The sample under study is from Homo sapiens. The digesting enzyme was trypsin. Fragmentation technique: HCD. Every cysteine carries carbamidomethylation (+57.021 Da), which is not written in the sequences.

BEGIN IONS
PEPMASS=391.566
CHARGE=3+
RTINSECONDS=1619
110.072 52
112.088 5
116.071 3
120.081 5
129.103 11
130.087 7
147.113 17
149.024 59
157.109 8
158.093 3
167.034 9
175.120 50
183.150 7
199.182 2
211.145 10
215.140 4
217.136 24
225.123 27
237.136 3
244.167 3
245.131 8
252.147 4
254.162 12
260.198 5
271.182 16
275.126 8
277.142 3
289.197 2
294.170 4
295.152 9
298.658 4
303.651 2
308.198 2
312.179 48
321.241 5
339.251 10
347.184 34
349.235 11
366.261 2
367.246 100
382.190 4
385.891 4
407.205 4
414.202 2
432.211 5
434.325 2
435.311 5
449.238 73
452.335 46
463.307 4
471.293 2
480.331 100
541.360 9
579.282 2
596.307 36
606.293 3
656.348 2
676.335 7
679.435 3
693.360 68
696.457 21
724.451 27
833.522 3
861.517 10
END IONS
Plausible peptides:
- RPLIPFHHR [high]
Molecular formula: C55H85N19O10
Matched intensity: 82%
Backbone bonds with an ion: 7 of 8
From protein: Mediator of RNA polymerase II transcription subunit 13-like (MED13L, Q71F56)
Location: 482-490
Protein's organism: Homo sapiens
Precursor neutral mass: 1171.676 Da
Order taken from the database: R1-P2
Ion assignments:
y(1)	175.120
y(2)	312.179
y(3)	449.238
y(3)²⁺	225.123
y(4)	596.307
y(4)²⁺	298.658
y(5)	693.360
y(5)²⁺	347.184
b(2)	254.162
b(3)	367.246
b(4)	480.331
b(5)²⁺	289.197
b(6)	724.451
b(7)	861.517
y(1)-H2O	157.109
y(1)-NH3	158.093
y(2)-H2O	294.170
y(2)-NH3	295.152
y(3)-NH3	432.211
y(4)-NH3	579.282
y(5)-NH3	676.335
b(2)-NH3	237.136
b(3)-H2O	349.235
b(4)-NH3	463.307
a(3)	339.251
a(4)	452.335
a(6)	696.457
a(7)	833.522
precursor-NH3³⁺	385.891
internal PL-CO	183.150
internal PL	211.145
internal PF-CO	217.136
internal PF	245.131
internal HH	275.126
internal PFH	382.190
imm. H	110.072
imm. R-NH3	112.088
imm. F	120.081